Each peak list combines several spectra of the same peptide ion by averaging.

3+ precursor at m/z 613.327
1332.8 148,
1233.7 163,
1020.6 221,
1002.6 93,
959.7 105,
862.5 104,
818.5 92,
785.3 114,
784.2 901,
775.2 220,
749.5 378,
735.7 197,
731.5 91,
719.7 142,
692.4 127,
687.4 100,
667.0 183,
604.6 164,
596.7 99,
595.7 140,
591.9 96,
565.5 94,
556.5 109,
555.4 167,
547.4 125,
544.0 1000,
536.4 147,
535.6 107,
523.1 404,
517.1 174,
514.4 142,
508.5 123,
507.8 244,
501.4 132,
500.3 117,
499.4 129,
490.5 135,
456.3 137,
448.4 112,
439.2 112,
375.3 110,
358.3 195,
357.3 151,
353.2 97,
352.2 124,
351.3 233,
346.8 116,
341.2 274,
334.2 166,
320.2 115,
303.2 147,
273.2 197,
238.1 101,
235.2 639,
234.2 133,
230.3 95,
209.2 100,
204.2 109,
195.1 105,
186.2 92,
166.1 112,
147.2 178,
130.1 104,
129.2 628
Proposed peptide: TK[Acetyl]PHVNVGTIGHVDHGK, likely; alternatively [Acetyl]-TKPHVNVGTIGHVDHGK, unlikely
The fragments leave the site open.
Annotation under the best match: 129.2 is y1-H2O, 147.2 is y1, 186.2 is y2-H2O, 204.2 is y2, 303.2 is b5++, 341.2 is y3, 346.8 is y6++, 351.3 is b3-H2O, 375.3 is y7++, 456.3 is y4, 523.1 is y15+++, 536.4 is b10-H2O++, 555.4 is y5, 667.0 is y13++, 735.7 is y14++, 749.5 is b14++ or y7, 784.2 is y15++, 818.5 is b7, 862.5 is y8, 1002.6 is y10-H2O, 1020.6 is y10, 1233.7 is y12, 1332.8 is y13

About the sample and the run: Source species: Zea mays. Fragmentation | HCD. Fragment m/z values are accurate only to about 0.5.